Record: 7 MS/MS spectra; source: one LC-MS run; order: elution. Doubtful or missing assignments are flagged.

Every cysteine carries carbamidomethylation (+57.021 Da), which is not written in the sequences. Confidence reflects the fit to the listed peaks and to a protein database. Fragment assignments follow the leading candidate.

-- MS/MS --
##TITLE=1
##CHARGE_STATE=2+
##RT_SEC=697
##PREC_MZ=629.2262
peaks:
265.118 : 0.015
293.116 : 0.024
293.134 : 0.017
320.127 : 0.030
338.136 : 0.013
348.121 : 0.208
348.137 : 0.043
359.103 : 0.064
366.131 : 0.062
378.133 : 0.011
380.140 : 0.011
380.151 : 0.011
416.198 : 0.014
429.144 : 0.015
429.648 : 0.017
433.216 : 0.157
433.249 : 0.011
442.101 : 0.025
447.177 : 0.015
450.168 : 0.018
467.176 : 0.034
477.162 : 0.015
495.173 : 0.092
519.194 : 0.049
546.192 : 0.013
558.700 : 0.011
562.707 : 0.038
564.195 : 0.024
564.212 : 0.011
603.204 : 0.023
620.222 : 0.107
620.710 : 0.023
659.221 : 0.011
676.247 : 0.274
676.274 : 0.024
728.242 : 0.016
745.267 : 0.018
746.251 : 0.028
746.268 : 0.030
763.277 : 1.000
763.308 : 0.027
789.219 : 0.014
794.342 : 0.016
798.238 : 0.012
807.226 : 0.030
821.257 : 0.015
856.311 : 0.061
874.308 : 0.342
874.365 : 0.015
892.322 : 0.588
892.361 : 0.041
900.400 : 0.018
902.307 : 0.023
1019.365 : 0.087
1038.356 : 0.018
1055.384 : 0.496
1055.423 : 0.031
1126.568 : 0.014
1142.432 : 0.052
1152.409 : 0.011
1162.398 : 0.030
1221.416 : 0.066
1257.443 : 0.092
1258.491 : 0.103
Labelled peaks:
433.216	y4
676.247	y5
763.277	y6
892.322	y7
1055.384	y8
366.131	b3
495.173	b4
659.221	y5-NH3
745.267	y6-H2O
746.251	y6-NH3
874.308	y7-H2O
1038.356	y8-NH3
519.194	y8-H2O++
562.707	y9-H2O++
348.121	b3-H2O
477.162	b4-H2O
564.195	b5-H2O
807.226	b6-H2O
338.136	a3
467.176	a4
620.222	p-H2O++
620.710	p-NH3++
1257.443	p
265.118	int(YE-CO)
293.116	int(YE)
Plausible peptides: {"DSYESY[+79.9663]GNSR": "confident, 99%"}
Mods: phosphorylation on Y6
Matched intensity: 78%
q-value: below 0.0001
Neutral mass: 1256.438 Da

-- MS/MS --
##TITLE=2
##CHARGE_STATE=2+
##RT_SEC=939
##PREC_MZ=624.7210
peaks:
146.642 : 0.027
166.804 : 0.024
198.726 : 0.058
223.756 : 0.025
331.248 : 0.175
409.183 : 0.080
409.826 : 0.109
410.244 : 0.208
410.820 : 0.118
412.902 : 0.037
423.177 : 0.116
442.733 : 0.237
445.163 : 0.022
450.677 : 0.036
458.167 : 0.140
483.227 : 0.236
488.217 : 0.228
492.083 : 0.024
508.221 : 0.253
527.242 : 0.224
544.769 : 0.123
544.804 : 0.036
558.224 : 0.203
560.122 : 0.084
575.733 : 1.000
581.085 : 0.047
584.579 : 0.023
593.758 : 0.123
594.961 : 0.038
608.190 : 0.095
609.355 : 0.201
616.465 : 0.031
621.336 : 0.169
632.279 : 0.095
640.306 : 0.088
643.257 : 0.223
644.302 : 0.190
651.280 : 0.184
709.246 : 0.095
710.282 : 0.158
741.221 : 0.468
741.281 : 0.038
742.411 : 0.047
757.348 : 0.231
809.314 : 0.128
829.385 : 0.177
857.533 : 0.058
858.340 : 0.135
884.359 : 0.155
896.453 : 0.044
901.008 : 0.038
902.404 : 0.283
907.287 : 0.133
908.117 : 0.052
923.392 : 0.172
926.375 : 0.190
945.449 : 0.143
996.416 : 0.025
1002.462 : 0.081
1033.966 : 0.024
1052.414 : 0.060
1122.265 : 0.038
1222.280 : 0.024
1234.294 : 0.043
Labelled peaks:
508.221	y4
710.282	y6
741.221	b6
410.244	y4-H3PO4
926.375	y8-H2O
608.190	b5-H2O
643.257	b6-H3PO4
907.287	b8-H3PO4
575.733	p-H3PO4++
Plausible peptides: {"S[+79.9663]HSFSDPS[+79.9663]PK": "tentative, 50%", "SHS[+79.9663]FSDPS[+79.9663]PK": "tentative, 40%"}
Neutral mass: 1247.427 Da

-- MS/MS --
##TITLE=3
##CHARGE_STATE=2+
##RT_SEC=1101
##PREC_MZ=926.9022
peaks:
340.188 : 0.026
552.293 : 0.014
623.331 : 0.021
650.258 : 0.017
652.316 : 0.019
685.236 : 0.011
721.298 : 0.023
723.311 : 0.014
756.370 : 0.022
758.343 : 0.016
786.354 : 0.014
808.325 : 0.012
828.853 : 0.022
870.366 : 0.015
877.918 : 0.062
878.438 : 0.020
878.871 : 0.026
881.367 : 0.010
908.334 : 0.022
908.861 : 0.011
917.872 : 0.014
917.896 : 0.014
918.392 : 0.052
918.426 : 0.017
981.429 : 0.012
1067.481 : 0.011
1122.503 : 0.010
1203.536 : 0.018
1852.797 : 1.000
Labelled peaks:
650.258	y5
721.298	y6
808.325	y7
870.366	y16++
340.188	b3
786.354	b7
1203.536	b12
552.293	y5-H3PO4
623.331	y6-H3PO4
877.918	p-H3PO4++
917.896	p-H2O++
918.392	p-NH3++
1852.797	p
Plausible peptides: {"IPESETESTASAPNS[+79.9663]PR": "fairly confident, 90%"}
Mods: phosphorylation on S15
Matched intensity: 83%
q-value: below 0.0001
Neutral mass: 1851.790 Da

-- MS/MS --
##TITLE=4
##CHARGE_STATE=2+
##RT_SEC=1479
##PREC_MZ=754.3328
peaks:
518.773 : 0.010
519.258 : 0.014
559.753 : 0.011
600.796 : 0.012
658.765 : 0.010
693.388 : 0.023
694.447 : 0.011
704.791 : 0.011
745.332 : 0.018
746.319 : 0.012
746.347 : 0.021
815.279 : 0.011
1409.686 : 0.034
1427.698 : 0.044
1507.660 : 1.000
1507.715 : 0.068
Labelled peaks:
693.388	y5
518.773	y8++
704.791	y10++
815.279	b6
519.258	y4-H2O
658.765	b10-NH3++
745.332	p-H2O++
1507.660	p
Plausible peptides: {"VEY[+79.9663]LDDRNTFR": "fairly confident, 85%", "VEYLDDRNT[+79.9663]FR": "doubtful, 5%"}
Mods: phosphorylation on Y3
Matched intensity: 84%
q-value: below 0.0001
Neutral mass: 1506.651 Da

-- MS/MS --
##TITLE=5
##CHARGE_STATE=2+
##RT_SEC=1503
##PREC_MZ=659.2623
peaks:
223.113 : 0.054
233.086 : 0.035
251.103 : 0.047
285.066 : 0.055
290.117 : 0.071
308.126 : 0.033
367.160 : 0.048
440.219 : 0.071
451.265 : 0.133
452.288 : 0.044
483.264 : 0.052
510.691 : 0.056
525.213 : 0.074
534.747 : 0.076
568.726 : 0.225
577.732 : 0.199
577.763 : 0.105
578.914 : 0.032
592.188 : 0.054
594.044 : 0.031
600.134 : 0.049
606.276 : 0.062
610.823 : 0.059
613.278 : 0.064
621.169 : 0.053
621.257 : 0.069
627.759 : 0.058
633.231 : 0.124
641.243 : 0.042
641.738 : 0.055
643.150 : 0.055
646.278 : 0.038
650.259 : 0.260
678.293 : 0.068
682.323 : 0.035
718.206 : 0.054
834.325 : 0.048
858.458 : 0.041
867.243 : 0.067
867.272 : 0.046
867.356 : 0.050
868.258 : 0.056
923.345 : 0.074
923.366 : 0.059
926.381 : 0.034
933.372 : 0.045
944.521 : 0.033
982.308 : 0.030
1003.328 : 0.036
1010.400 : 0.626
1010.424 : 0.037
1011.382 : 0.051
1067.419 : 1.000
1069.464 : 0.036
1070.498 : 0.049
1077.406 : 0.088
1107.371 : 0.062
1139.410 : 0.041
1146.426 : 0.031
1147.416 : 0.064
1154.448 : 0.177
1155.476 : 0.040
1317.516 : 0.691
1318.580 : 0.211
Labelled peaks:
451.265	y3
923.366	y6
1010.400	y7
1067.419	y8
1154.448	y9
577.732	y9++
251.103	b2
308.126	b3
867.243	b7
525.213	y8-H2O++
568.726	y9-H2O++
290.117	b3-H2O
650.259	p-H2O++
1317.516	p
Plausible peptides: {"YSGSY[+79.9663]NDYLR": "confident, 98%"}
Mods: phosphorylation on Y5
Matched intensity: 57%
Neutral mass: 1316.510 Da

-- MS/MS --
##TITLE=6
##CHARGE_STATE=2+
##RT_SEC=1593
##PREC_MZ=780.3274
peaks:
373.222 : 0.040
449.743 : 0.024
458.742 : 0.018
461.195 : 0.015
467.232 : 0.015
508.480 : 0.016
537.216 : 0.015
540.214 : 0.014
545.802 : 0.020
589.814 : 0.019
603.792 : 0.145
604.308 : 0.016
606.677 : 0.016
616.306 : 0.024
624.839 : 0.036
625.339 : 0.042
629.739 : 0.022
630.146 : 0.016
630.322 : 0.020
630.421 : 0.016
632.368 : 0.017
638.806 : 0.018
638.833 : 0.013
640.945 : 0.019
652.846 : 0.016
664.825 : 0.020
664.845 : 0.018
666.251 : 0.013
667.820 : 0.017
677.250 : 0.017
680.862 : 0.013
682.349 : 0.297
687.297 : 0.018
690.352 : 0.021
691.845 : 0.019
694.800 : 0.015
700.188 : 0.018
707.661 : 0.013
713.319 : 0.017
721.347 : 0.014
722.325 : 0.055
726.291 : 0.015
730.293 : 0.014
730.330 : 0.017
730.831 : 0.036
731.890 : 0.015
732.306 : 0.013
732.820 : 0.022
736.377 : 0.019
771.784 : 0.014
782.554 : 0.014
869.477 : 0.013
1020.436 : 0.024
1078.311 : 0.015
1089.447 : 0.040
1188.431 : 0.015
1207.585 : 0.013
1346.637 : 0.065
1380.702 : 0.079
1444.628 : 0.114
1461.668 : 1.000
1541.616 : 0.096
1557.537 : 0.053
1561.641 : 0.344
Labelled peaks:
373.222	y3
540.214	y4
726.291	y5
603.792	y9++
687.297	y10++
1444.628	y11
1020.436	b8
449.743	y7-H3PO4++
1346.637	y11-H3PO4
736.377	b7-H3PO4
1089.447	b9-H3PO4
Plausible peptides: {"DAS[+79.9663]PINRWS[+79.9663]PTR": "confident, 99%"}
Mods: phosphorylation on S3 and phosphorylation on S9
Matched intensity: 16%
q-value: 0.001
Neutral mass: 1558.640 Da

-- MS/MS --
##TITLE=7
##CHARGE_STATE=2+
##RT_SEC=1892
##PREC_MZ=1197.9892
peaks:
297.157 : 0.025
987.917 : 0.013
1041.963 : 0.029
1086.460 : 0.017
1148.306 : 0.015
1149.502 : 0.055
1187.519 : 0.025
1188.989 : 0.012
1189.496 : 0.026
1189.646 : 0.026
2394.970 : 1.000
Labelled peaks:
1086.460	y9
1187.519	y10
1188.989	p-H2O++
1189.496	p-NH3++
2394.970	p
Plausible peptides: {"TPQASTY[+79.9663]SYETSDLCYTAEK": "doubtful, 20%", "T[+79.9663]PQASTYSYETSDLCYTAEK": "doubtful, 15%", "TPQASTYSY[+79.9663]ETSDLCYTAEK": "doubtful, 10%", "TPQASTYS[+79.9663]YETSDLCYTAEK": "doubtful, 5%"}
Neutral mass: 2393.964 Da

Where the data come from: The biological source of the sample is Homo sapiens. Conditions of this sample: strain: HEK293T; material: cell lysate; extract: TiO2 phosphopeptide enrichment. Digestion protease: trypsin.